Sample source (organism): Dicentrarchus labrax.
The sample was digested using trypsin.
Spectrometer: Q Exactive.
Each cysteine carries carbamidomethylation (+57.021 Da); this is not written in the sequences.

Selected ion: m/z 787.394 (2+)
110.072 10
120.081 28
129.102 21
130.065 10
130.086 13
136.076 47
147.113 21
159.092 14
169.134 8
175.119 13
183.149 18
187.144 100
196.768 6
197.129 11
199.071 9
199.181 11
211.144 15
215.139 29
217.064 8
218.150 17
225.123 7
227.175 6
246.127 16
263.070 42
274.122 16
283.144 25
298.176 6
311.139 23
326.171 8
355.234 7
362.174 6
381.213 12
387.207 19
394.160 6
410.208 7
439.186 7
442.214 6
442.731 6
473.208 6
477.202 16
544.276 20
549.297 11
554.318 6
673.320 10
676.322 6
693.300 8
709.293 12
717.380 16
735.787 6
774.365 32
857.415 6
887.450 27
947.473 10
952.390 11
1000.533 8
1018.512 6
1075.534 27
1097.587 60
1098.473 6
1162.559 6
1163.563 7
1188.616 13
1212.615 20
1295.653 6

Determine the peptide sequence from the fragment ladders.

The precursor's neutral mass is 1572.773 Da, given m/z 787.394 and charge 2+.

Here is the y series, read from the C-terminus and starting from water plus a proton (19.018):
y1 147.113: +128.095 = K
y2 218.150: +71.037 = A
y3 381.213: +163.063 = Y
y4 544.276: +163.063 = Y
y5 673.320: +129.044 = E
y6 774.365: +101.045 = T
y7 887.450: +113.085 = L/I
y8 1000.533: +113.083 = L/I
y9 1097.587: +97.054 = P
y10 1212.615: +115.028 = D
Last y ion to whole peptide (MH+): 361.17 = a stretch of undetermined residues

b ladder (N-terminus first), start = proton (1.007):
b2 215.139: +214.132 = a gap that could be L/I + T
b3 362.174: +147.035 = M(+15.99)
b4 477.202: +115.028 = D

Putting the steps together: {214.132}M(+15.99)DPLLTEYYAK. This is not a full sequence. Mass does not tell L from I, so L stands for either.

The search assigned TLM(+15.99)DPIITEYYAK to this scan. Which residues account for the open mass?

214.132: TL, 214.132 by calculation
Whole peptide: calculated 1572.775 Da, measured 1572.773.

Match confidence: very high, 99%
Annotation: 129.102 -> y1-H2O; 130.086 -> y1-NH3; 136.076 -> imm. Y; 147.113 -> y1; 183.149 -> int(PI-CO); 187.144 -> a2; 197.129 -> b2-H2O; 199.181 -> int(II-CO); 211.144 -> int(PI); 215.139 -> b2; 218.150 -> y2; 227.175 -> int(II); 263.070 -> int(M(+15.99)D); 298.176 -> b3-CH4SO; 326.171 -> int(DPI); 362.174 -> b3; 381.213 -> y3; 394.160 -> int(TEY); 473.208 -> int(LM(+15.99)DP); 477.202 -> b4; 544.276 -> y4; 549.297 -> y9²⁺; 554.318 -> int(PIITE); 673.320 -> y5; 717.380 -> int(PIITEY); 774.365 -> y6; 887.450 -> y7; 1000.533 -> y8; 1097.587 -> y9; 1212.615 -> y10; 1295.653 -> y11-CH4SO
Probable co-eluting peptide: CLLLGAGTLGCNVAR/2 at m/z 787.91, with 175.119 -> y1; 274.122 -> b2; 387.207 -> b3; 676.322 -> y6; 947.473 -> y9; 1018.512 -> y10; 1075.534 -> y11; 1188.616 -> y12